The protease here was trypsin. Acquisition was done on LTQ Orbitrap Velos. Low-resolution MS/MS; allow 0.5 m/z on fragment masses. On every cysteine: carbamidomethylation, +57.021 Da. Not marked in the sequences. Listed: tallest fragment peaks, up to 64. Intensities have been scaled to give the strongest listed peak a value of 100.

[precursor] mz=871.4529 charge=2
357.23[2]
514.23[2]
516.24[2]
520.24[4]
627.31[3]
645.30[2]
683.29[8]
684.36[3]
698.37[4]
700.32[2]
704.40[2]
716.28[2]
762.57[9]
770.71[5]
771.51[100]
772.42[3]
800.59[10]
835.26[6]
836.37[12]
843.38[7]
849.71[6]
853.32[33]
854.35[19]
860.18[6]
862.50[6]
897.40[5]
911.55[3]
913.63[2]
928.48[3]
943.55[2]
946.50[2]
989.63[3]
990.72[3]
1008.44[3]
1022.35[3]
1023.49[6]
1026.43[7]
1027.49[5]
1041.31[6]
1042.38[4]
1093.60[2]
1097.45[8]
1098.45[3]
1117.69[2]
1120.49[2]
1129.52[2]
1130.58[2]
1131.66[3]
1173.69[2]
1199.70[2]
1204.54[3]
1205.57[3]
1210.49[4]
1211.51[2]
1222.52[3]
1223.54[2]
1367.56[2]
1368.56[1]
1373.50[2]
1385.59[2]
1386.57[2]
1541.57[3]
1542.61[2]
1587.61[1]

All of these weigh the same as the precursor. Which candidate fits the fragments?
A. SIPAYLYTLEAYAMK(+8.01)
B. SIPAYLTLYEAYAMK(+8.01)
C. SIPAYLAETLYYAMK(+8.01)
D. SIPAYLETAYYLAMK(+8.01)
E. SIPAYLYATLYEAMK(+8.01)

Answer: C, SIPAYLAETLYYAMK(+8.01).

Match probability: 99%
Annotated peaks:
* 357.23 = y3
* 520.24 = y4
* 683.29 = y5
* 897.40 = y7
* 1026.43 = y8
* 1097.45 = y9
* 1210.49 = y10
* 771.51 = y13^2
* 645.30 = b6
* 716.28 = b7
* 946.50 = b9
* 1222.52 = b11
* 1008.44 = y8-18
* 762.57 = y13-18^2
* 514.23 = b5-18
* 627.31 = b6-18
* 698.37 = b7-18
* 928.48 = b9-18
* 1204.54 = b11-18
* 862.50 = precursor-18^2
* 684.36 = y5 iso1
* 1027.49 = y8 iso1
* 1098.45 = y9 iso1
* 1211.51 = y10 iso1
* 1223.54 = b11 iso1